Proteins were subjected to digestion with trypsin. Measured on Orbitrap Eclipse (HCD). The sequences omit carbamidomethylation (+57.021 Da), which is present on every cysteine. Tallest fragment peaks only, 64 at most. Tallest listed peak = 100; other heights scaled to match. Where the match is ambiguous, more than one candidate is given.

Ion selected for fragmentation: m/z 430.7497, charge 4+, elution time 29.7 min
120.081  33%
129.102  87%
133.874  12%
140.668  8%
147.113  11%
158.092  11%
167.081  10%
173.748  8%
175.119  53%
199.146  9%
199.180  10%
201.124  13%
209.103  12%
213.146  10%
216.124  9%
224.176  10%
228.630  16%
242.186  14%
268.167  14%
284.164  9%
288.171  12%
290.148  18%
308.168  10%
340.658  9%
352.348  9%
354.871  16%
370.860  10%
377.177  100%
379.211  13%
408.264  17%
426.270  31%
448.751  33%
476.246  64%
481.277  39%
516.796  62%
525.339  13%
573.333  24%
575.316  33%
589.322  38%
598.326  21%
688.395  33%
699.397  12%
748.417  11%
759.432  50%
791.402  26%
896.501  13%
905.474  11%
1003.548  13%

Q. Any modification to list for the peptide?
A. None.

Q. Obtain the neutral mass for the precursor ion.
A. M = (m/z − 1.00728) × 4 = 1718.970 Da.

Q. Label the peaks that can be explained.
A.
* 175.119 = y1 +R
* 290.148 = y2 +D
* 377.177 = y3 +S
* 476.246 = y4 +V
* 575.316 = y5 +V
* 688.395 = y6 +I
* 759.432 = y7 +A
* 896.501 = y8 +H
* 448.751 = y8++
* 598.326 = y11++ +EGL
* 242.186 = b2 +KL
* 426.270 = b4 +PS
* 525.339 = b5 +V
* 481.277 = b9++
* 516.796 = b10++ +A
* 573.333 = b11++ +I
* 158.092 = y1-NH3
* 589.322 = y11-H2O++
* 224.176 = b2-H2O
* 408.264 = b4-H2O
* 199.146 = int. VV
* 209.103 = int. HA
* 379.211 = int. GLHA

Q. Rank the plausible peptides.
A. KLPSVEGLHAIVVSDR, 99%

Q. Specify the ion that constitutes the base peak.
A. mz=377.177; ion=y3; description=the last 3 residues (SDR), charge 1+

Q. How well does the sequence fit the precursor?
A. Calculated m/z 430.7493 implies an error of +1.0 ppm.